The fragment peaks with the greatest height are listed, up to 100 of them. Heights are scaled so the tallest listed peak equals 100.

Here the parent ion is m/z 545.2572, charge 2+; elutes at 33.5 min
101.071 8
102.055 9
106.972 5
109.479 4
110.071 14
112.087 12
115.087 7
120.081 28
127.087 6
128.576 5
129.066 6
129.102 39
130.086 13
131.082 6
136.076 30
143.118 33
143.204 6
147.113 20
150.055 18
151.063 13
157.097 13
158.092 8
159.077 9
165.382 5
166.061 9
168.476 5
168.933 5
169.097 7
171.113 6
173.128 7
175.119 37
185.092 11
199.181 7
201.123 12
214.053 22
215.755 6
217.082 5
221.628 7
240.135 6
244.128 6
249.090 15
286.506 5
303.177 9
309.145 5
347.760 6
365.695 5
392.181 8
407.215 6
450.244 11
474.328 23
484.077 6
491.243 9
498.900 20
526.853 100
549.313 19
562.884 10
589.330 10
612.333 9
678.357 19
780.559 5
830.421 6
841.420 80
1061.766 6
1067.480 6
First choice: TM[+15.9949]YEVFQR, probability 0.99
Modifications: oxidation on M2; Chemical formula: C48H72N12O15S; Error: +3.5 ppm; Intensity explained: 35%; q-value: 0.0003; Source protein: Long-chain-fatty-acid--CoA ligase 5 (ACSL5, Q9ULC5); Neutral mass: 1088.500 Da
Fragment ions: 101.071: immonium Q | 102.055: immonium E | 112.087: immonium R-NH3 | 120.081: immonium F | 136.076: immonium Y | 158.092: y1-NH3 | 175.119: y1 | 185.092: b2-CH4SO | 249.090: b2 | 303.177: y2 | 392.181: int. YEV | 450.244: y3 | 549.313: y4 | 678.357: y5 | 841.420: y6

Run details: The material is from Homo sapiens. Sample details: material: lung tissue, laser capture microdissected; clinical group: non-fibrotic control. Protein digestion was performed with trypsin. Instrument = Q Exactive HF; fragmentation = HCD.